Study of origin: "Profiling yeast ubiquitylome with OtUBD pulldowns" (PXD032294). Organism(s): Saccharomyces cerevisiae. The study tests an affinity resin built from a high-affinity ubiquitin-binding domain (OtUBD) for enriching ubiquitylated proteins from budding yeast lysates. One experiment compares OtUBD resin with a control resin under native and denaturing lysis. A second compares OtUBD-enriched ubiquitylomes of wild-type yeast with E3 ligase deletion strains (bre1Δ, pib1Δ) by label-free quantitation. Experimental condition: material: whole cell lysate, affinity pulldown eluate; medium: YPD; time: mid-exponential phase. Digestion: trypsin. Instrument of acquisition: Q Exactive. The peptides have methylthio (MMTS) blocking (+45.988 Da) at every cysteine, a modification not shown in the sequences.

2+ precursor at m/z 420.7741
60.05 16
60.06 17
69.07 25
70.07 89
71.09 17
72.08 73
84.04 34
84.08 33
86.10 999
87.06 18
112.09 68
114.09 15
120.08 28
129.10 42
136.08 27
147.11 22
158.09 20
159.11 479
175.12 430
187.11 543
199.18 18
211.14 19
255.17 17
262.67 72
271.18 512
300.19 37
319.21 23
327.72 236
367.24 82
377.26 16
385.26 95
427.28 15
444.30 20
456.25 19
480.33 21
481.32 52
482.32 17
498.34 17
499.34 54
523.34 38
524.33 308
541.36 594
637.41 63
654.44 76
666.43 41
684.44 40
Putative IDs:
  SVIPIRR (confidence 0.98)
Molecular formula: C37H69N13O9
Monoisotopic mass: 839.5341 Da
Precursor error: -0.6 ppm
Share of listed intensity explained: 89%
Backbone bonds with an ion: 5 of 6
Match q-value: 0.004
Specificity: one end was not made by the enzyme
Order not shown by the fragments: I5-R6
Fragment annotation: y1 (175.12), y3 (444.30), y4 (541.36), y4^2+ (271.18), y5 (654.44), y5^2+ (327.72), y6^2+ (377.26), b2 (187.11), b3 (300.19), b6 (666.43), y1-17 (158.09), y3-17 (427.28), y4-18 (523.34), y4-17 (524.33), y4-17^2+ (262.67), y5-17 (637.41), y5-17^2+ (319.21), a1 (60.05), a2 (159.11), int(IP) (211.14), int(PIR) (367.24), int(IPIR) (480.33), imm. P (70.07), imm. V (72.08), imm. L/I (86.10), imm. R-17 (112.09)